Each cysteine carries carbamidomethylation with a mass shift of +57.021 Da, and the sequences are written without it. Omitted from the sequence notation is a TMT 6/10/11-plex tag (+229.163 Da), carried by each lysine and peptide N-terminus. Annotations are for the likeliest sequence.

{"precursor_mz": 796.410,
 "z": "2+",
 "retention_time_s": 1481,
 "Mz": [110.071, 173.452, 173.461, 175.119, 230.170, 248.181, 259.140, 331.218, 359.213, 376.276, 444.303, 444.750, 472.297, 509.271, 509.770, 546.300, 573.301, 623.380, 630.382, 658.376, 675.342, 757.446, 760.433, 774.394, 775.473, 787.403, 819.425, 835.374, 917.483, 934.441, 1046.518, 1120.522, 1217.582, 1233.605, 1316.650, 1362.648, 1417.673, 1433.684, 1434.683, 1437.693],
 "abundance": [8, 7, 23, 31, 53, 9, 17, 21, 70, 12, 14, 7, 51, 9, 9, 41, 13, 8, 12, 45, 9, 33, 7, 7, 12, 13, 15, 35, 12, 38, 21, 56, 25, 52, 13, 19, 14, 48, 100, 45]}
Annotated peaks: 359.213 (b1), 1120.522 (y10), 230.170 (whole tag), 1233.605 (y11), 472.297 (b2), 658.376 (b3), 546.300 (y6), 934.441 (y9), 835.374 (y8), 757.446 (b4), 175.119 (y1), 1217.582 (b9), 1046.518 (b6), 331.218 (a1), 259.140 (y2-NH3), 444.303 (a2), 787.403 (prec-H2O 2+), 1316.650 (b10), 630.382 (a3), 917.483 (b5), 675.342 (y7)
Leading candidate: ELWVCEGGGVTR
Probability correct: 99%
Molecular formula: C66[13C]4H111N18[15N]O21S | Calculated mass: 1590.8027 Da | Bond coverage: 9 of 11 | Residues the ladder does not order: none

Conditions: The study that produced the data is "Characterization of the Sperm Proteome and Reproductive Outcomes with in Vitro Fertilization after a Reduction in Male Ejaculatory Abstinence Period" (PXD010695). Organism(s): Homo sapiens. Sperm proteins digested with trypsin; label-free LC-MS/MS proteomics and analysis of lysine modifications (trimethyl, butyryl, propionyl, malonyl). The sample: material: sperm from semen; clinical group: normal. Cleaved with trypsin. Data were collected with HCD fragmentation on Orbitrap Fusion.